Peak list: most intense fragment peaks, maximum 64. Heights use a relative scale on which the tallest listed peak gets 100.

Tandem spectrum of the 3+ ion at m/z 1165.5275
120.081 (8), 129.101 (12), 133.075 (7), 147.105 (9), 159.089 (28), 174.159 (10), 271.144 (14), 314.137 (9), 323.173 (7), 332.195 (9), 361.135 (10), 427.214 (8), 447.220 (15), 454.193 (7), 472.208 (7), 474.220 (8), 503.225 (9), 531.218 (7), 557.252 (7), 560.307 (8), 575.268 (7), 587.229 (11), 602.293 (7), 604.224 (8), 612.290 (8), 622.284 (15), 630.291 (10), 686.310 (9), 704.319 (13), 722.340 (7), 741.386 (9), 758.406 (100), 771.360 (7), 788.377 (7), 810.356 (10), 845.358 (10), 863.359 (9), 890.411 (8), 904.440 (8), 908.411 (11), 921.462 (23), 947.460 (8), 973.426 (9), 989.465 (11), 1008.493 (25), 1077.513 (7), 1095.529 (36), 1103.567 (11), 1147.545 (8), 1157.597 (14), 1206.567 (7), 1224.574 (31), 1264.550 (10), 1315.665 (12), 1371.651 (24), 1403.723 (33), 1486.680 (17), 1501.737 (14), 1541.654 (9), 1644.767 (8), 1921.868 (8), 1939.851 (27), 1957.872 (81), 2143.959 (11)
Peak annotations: imm. F 120.081 | imm. W 159.089 | int PTD 314.137 | y3 332.195 | b4 361.135 | y4 447.220 | int PTDGT 472.208 | b5 474.220 | b6-H2O 557.252 | y5 560.307 | b6 575.268 | int PTDGTN(deam) 587.229 | b7-H2O 704.319 | b7 722.340 | y7-NH3 741.386 | y7 758.406 | b8-H2O 890.411 | y8-NH3 904.440 | b8 908.411 | y8 921.462 | b9-H2O 989.465 | y9 1008.493 | y10-H2O 1077.513 | y10 1095.529 | y11-H2O 1206.567 | y11 1224.574 | y12 1371.651 | y13 1486.680 | y15 1644.767 | y18-H2O 1939.851 | y18 1957.872 | y19 2143.959
Candidate: GSTDITFWVGETGWPTDGTN(deam)FESSYPTLDNAK
P(correct): 98%
Other possibilities: nothing close
Modified residues: deamidation on N20; Formula: C156H220N36O56; Error: +3.8 ppm; Explained intensity: 64%; Cleavages seen: 18 of 31; Precursor neutral mass: 3493.561 Da; Residues whose order the peaks leave open: G1-D4, V9-G13, P15-D17, G18-T19, P26-T27, N30-K32

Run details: Enzyme used for proteolysis: trypsin.